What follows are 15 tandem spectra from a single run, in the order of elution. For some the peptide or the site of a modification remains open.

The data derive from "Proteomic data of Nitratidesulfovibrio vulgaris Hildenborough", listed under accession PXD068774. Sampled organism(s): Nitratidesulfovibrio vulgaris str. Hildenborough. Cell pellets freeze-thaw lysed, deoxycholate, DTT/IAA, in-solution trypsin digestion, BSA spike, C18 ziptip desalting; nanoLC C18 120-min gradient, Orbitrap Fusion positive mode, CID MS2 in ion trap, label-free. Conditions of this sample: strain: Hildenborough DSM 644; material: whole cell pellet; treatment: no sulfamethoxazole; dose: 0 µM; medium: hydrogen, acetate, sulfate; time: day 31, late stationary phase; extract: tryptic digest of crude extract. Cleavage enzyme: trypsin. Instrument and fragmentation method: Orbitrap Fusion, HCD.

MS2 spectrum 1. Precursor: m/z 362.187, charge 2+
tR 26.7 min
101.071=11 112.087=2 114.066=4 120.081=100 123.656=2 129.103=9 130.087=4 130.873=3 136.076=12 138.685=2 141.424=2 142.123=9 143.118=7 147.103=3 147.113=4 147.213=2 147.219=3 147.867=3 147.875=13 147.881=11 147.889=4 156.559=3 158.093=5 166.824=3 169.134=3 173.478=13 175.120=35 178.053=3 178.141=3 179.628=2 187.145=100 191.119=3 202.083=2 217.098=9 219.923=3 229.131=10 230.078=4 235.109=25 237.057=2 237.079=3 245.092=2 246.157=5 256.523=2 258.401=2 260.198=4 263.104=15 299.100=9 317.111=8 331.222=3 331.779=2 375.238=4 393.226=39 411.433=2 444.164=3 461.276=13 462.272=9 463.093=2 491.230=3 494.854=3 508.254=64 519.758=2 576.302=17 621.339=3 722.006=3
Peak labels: y1 = 147.11; y2 = 260.20; y5 = 461.28; y6 = 576.30; b2 = 263.10; y1-H2O = 129.10; y1-NH3 = 130.09; b2-H2O = 245.09; a2 = 235.11; int GGS = 202.08; int DGG = 230.08; int DGGS = 317.11; imm(F) = 120.08
Best candidate: FDGGSLK 0.90

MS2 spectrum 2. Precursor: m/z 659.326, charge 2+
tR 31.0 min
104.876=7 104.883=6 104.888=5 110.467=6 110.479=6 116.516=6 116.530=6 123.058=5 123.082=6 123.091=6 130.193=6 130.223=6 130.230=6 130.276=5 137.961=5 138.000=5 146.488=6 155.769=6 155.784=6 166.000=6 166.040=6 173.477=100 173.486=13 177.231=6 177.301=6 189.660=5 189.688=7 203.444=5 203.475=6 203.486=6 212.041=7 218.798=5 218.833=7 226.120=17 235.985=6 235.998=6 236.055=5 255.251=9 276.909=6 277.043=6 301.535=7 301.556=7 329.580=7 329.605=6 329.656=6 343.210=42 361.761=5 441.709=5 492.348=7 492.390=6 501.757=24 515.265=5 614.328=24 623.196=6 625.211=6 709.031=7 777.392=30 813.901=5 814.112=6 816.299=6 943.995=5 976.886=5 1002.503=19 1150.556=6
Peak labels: y3 = 343.21; y6 = 614.33; y7 = 777.39; y9 = 1002.50; y9++ = 501.76
Best candidate: LSDPQYGVDPAR 0.90

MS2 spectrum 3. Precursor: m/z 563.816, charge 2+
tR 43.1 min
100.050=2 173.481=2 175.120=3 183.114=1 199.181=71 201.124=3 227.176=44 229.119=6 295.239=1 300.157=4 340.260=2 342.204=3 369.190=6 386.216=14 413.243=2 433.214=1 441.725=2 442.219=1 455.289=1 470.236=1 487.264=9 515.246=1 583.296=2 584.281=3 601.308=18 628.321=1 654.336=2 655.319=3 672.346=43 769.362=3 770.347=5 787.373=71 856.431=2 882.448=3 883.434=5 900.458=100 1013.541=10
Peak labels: y1 = 175.12; y3 = 386.22; y4 = 487.26; y5 = 601.31; y6 = 672.35; y7 = 787.37; y8 = 900.46; y9 = 1013.54; b2 = 227.18; b3 = 340.26; b4 = 455.29; y3-NH3 = 369.19; y4-NH3 = 470.24; y5-H2O = 583.30; y5-NH3 = 584.28; y6-H2O = 654.34; y6-NH3 = 655.32; y7-H2O = 769.36; y7-NH3 = 770.35; y8-H2O = 882.45; y8-NH3 = 883.43; y8-H2O++ = 441.73; y8-NH3++ = 442.22; a2 = 199.18; int LD-CO = 201.12; int LD = 229.12; int LDA = 300.16; int LLD = 342.20; int LLDA = 413.24
Best candidate: LLLDANTPNR 0.99

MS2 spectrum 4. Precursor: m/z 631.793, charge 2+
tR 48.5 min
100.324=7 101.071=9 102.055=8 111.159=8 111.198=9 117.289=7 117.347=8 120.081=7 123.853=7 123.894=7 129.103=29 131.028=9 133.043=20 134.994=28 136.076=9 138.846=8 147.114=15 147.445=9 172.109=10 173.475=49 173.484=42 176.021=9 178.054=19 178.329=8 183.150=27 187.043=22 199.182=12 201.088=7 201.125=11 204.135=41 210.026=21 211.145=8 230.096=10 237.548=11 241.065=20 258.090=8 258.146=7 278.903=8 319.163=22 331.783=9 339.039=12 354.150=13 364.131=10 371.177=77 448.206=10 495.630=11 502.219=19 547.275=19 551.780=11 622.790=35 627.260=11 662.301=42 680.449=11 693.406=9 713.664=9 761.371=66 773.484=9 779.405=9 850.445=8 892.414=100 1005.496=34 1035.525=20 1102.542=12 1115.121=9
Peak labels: y1 = 147.11; y2 = 204.14; y3 = 319.16; y4 = 448.21; y5 = 547.28; y6 = 662.30; y7 = 761.37; y8 = 892.41; y9 = 1005.50; y10 = 1102.54; y10++ = 551.78; b2 = 258.09; b3 = 371.18; b4 = 502.22; y1-H2O = 129.10; a1 = 133.04; a2 = 230.10; p-H2O++ = 622.79; int PI-CO = 183.15; int PI = 211.15; imm(E) = 102.06
Best candidate: C(cam)PIMVDVEDGK 0.99

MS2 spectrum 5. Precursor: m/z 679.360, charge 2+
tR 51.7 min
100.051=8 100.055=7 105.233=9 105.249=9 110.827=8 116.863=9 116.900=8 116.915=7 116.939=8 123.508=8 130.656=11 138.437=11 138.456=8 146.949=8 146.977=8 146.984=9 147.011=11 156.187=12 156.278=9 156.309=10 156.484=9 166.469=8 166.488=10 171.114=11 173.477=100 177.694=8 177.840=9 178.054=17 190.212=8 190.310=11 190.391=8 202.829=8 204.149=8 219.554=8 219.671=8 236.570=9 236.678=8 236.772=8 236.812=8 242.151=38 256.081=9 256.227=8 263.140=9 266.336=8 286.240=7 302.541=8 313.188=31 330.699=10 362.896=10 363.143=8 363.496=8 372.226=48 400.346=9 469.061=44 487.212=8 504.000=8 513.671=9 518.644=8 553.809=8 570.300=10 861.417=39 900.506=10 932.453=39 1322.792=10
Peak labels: y3 = 372.23; y8 = 861.42; y9 = 932.45; b2 = 171.11; b3 = 242.15; b4 = 313.19
Best candidate: GIAAIAGTAEMPQK 0.90

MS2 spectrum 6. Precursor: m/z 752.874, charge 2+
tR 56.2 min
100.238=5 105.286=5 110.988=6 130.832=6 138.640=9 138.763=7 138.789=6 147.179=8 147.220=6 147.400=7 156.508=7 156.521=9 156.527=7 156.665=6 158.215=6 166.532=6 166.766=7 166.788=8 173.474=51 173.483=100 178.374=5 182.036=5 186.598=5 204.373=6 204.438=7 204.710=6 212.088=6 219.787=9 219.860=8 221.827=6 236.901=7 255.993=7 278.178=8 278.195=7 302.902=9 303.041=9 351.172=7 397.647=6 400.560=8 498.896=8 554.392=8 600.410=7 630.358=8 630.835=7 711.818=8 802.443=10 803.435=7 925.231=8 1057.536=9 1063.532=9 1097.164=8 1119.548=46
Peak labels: y6 = 630.36; y8 = 802.44; y11 = 1119.55
Best candidate: SAVQGMETAVGAVER 0.60

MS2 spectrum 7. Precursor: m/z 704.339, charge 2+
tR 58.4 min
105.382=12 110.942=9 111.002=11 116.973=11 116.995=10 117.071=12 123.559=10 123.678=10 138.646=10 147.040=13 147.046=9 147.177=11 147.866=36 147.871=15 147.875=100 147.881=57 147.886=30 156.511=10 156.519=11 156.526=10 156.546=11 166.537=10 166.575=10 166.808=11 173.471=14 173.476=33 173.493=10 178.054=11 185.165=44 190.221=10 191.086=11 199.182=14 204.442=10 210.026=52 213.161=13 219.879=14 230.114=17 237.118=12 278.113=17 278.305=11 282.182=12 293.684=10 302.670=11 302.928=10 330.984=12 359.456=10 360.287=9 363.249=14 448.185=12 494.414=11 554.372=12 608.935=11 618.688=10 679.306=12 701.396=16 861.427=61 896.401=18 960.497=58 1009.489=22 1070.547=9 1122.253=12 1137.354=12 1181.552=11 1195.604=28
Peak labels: y6 = 701.40; y7 = 861.43; y8 = 960.50; b4 = 448.19; y9-H2O = 1070.55; a2 = 191.09
Best candidate: SMTQVC(cam)NDLLAR 0.90

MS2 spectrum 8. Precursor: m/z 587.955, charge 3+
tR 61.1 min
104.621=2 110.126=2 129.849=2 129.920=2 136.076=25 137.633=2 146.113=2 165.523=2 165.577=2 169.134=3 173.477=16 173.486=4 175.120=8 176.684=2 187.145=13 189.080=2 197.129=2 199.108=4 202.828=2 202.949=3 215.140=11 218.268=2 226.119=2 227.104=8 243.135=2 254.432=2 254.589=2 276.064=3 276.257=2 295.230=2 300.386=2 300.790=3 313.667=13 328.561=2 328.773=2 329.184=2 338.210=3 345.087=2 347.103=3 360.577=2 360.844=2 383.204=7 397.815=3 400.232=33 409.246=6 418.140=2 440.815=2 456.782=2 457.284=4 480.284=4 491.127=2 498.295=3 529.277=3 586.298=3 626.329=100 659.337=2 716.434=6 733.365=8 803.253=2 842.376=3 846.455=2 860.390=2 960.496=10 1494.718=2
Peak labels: y1 = 175.12; y3 = 400.23; y4 = 529.28; y5 = 626.33; y5++ = 313.67; b2 = 243.14; b5 = 498.30; b8 = 860.39; y3-NH3 = 383.20; b3-H2O = 338.21; b4-H2O = 409.25; b5-H2O = 480.28; b8-H2O = 842.38; a2 = 215.14; int PE-CO = 199.11; int PQ = 226.12; int PE = 227.10; int C(cam)D = 276.06; int AC(cam)D = 347.10; int AAC(cam)D = 418.14; imm(Y) = 136.08
Best candidate: ELLAAC(cam)DSYIPEPQR 0.99
Probably co-isolated: TLNLFNAPER, 2+, precursor 587.81. Ions: b3 = 329.18; y5 = 586.30; y6 = 733.37; y7 = 846.46; y8 = 960.50

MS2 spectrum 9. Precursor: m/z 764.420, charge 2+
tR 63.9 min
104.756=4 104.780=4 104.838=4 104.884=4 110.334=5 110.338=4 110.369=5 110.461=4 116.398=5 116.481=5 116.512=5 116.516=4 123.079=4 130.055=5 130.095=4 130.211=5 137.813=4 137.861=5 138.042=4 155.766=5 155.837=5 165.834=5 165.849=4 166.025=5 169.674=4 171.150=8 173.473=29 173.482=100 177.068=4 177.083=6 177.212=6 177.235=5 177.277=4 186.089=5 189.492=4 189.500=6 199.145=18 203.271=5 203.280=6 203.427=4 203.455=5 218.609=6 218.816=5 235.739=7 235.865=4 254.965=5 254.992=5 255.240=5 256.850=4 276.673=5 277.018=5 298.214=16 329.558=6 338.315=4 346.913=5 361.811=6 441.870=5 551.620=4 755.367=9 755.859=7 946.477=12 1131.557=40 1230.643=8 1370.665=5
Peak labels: y9 = 946.48; y11 = 1131.56; y12 = 1230.64; b2 = 199.15; b3 = 298.21; a2 = 171.15
Best candidate: VVVVGQGQAAMEALR 0.90

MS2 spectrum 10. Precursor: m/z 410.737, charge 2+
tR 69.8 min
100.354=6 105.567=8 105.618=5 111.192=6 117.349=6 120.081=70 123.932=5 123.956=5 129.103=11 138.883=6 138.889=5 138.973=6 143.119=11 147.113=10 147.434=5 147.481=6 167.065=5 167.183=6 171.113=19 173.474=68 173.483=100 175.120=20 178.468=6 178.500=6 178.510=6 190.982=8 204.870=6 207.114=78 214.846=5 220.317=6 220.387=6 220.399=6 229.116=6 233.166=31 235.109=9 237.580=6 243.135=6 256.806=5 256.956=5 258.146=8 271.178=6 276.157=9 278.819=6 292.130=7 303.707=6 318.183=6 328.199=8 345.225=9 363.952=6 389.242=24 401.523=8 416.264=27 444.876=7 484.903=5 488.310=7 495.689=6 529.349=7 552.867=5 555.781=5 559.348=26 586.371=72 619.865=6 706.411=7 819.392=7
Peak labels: y1 = 175.12; y3 = 345.23; y4 = 416.26; y5 = 529.35; y6 = 586.37; b2 = 235.11; b3 = 292.13; y2-NH3 = 271.18; y3-NH3 = 328.20; a2 = 207.11; int FGL = 318.18; imm(F) = 120.08
Best candidate: SFGLAGLR 0.99
Probably co-isolated: LFAVLEK, 2+, precursor 410.25. Ions: y1 = 147.11; y2 = 276.16; y3 = 389.24; y4 = 488.31; y5 = 559.35; y6 = 706.41

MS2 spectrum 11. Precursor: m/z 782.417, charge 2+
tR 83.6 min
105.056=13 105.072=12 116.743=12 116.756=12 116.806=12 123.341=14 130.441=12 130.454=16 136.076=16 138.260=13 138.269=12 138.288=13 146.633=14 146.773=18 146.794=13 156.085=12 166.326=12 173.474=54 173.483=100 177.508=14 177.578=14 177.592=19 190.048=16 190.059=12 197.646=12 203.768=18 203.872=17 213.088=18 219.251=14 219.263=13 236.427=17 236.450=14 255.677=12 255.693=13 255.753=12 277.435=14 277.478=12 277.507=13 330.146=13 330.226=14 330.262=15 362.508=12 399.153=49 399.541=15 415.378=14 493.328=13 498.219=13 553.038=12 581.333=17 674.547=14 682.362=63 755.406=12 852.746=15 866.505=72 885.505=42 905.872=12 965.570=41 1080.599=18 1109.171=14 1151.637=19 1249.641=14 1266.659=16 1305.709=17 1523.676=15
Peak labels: y5 = 581.33; y8 = 866.51; y9 = 965.57; y10 = 1080.60; y11 = 1151.64; y12 = 1266.66; y13++ = 682.36; y12-NH3 = 1249.64; int PDAD = 399.15; int PDADV = 498.22
Best candidate: LSPDADVTALSTVFK 0.99

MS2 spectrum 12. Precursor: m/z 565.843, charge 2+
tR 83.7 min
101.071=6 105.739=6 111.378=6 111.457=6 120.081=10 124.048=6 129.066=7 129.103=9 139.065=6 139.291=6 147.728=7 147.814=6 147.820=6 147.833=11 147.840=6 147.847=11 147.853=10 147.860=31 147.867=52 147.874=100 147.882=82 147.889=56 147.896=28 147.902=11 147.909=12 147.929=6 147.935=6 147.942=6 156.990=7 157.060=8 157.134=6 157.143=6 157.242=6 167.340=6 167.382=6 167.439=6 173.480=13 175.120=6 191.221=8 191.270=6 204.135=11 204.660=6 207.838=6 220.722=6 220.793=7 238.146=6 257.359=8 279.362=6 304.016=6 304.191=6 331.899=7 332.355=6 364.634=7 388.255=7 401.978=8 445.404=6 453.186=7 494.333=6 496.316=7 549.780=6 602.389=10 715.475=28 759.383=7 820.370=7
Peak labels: y2 = 204.14; y4 = 388.26; y6 = 602.39; y7 = 715.48; b2 = 129.07; y1-H2O = 129.10; a2 = 101.07
Best candidate: GASSLLTLAIGK 0.90

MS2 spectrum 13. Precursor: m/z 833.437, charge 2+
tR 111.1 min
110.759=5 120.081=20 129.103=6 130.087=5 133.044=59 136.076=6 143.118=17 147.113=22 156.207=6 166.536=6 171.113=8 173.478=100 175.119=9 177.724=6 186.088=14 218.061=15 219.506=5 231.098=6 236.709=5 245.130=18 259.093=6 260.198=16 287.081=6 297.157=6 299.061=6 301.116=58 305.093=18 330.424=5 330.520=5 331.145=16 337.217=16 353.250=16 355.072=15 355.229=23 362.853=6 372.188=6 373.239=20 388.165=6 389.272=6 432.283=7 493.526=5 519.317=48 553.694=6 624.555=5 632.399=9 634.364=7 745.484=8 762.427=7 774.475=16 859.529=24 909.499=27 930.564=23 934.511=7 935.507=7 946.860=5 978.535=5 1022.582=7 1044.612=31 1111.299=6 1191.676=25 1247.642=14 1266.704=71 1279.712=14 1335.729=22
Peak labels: y1 = 147.11; y2 = 260.20; y4 = 432.28; y5 = 519.32; y6 = 632.40; y7 = 745.48; y8 = 859.53; y9 = 930.56; y10 = 1044.61; y11 = 1191.68; y13 = 1335.73; b2 = 171.11; b3 = 331.15; b4 = 388.17; y1-H2O = 129.10; y1-NH3 = 130.09; a2 = 143.12; int C(cam)GS-H2O = 287.08; int C(cam)GS = 305.09; imm(F) = 120.08; imm(C(cam)) = 133.04
Best candidate: GLC(cam)GSFNANLISTALK 0.99

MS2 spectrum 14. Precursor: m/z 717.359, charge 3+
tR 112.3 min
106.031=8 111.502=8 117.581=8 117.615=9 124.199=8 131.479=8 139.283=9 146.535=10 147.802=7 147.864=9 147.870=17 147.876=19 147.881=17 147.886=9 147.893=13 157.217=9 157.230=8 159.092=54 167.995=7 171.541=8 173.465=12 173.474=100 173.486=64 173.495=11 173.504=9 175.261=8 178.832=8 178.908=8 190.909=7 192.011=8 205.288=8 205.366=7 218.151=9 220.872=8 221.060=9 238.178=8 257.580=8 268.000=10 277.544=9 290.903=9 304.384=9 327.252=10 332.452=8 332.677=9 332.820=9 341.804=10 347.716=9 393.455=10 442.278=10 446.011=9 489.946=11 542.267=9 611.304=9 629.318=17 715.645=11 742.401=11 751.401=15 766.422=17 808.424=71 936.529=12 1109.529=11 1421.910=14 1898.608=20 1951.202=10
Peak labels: y2 = 218.15; y7 = 751.40; y8 = 808.42; y10 = 1109.53; b6 = 629.32; b7 = 742.40; b6-H2O = 611.30; imm(W) = 159.09
Best candidate: ELSELGLVAEDWGGDTIFAK 0.90

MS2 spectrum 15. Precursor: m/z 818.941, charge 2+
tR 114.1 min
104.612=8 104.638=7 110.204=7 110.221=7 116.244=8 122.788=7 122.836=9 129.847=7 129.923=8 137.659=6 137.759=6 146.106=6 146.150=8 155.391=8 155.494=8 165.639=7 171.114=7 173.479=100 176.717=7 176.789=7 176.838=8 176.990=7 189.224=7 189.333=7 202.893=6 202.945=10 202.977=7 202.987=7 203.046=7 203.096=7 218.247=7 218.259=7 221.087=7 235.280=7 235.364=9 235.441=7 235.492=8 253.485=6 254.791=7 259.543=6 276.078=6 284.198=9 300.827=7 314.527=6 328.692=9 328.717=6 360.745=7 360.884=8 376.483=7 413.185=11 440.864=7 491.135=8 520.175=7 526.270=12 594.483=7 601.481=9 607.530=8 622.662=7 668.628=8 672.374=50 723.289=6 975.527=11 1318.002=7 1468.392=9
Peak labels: y5 = 672.37; y8 = 975.53; b2 = 171.11; b3 = 284.20
Best candidate: GLLYSQGFVPWELK 0.90